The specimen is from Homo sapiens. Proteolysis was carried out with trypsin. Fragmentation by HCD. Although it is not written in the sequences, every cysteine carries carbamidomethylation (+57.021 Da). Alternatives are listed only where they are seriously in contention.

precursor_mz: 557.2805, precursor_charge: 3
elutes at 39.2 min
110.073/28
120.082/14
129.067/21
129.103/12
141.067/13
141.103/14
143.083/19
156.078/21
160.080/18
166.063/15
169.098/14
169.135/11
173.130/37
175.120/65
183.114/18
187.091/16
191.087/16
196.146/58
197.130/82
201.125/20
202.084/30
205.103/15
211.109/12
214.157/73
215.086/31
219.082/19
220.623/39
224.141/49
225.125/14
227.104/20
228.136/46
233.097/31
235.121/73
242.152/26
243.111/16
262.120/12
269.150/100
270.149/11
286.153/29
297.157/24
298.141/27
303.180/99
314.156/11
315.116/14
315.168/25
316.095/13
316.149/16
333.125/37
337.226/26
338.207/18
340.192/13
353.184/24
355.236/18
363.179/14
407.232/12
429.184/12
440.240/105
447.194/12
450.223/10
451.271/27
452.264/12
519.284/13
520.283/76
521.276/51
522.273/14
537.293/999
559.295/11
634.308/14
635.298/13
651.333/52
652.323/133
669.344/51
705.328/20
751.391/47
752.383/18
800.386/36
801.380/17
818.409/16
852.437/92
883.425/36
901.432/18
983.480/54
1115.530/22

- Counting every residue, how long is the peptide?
  The peptide is 14 residues long.

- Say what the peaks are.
  175.120	y1 +R
303.180	y2 +Q
440.240	y3 +H
220.623	y3++
537.293	y4 +P
269.150	y4++
652.323	y5 +D
751.391	y6 +V
852.437	y7 +T
983.480	y8 +M
242.152	b2 +QL
355.236	b3 +L
286.153	y2-NH3
519.284	y4-H2O
634.308	y5-H2O
635.298	y5-NH3
224.141	b2-H2O
225.125	b2-NH3
337.226	b3-H2O
338.207	b3-NH3
451.271	b4-H2O
669.344	b6-H2O
800.386	b7-H2O
901.432	b8-H2O
1115.530	b10-H2O
214.157	a2
173.130	int TV-CO
183.114	int TV-H2O
191.087	int SM-CO
201.125	int TV
202.084	int NS
205.103	int MT-CO
215.086	int MT-H2O
219.082	int SM
228.136	int LN
233.097	int MT
235.121	int PH
297.157	int LNS-H2O
315.116	int NSM-H2O
315.168	int LNS
333.125	int NSM
363.179	int PHQ
447.194	int MTVD
110.073	immonium H

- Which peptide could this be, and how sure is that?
  QLLNSMMTVDPHQR [0.99]

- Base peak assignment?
  m/z 537.293 is due to y4, that is, the last 4 residues (PHQR), charge 1+.